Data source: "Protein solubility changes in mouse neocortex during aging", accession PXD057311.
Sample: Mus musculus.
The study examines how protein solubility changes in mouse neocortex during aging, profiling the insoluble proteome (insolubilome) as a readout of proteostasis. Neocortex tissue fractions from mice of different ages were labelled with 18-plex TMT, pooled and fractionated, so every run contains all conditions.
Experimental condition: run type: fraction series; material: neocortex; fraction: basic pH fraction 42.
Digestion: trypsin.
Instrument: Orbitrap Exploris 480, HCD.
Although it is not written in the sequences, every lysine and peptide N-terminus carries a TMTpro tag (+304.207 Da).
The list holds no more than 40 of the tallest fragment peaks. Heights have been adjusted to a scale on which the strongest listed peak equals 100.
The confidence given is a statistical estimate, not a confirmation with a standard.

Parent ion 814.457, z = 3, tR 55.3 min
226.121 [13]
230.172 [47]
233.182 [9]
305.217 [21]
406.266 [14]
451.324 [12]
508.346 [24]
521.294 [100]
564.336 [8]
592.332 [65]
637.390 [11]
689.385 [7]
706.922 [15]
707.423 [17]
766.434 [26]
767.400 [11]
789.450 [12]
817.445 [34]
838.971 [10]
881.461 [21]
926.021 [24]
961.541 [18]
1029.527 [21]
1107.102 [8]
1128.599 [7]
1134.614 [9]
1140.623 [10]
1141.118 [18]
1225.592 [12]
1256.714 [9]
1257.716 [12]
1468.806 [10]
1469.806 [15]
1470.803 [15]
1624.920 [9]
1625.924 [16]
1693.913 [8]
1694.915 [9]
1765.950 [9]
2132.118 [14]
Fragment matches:
226.121	int. PQ
305.217	cleaved tag
406.266	b(1)
451.324	y(1)
508.346	y(2)
521.294	b(2)
564.336	a(3)
592.332	b(3)
637.390	y(3)
689.385	b(4)
706.922	y(7)(2+)
707.423	y(7)(2+) isotope
766.434	y(4)
789.450	a(5)
817.445	b(5)
881.461	y(5)
1029.527	b(7)
1128.599	b(8)
1624.920	y(9)
1625.924	y(9) isotope
Leading candidate: TDAPQPDVKDEEGK [very high]
PTMs: only the fixed ones
Chemical formula: C87[13C]21H176N20[15N]6O36
Calculated monoisotopic mass: 2440.3267 Da
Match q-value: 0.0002
Source protein: Calnexin (Canx, P35564)
Protein positions: 518-531
Taxon: Mus musculus
Measured neutral mass: 2440.349 Da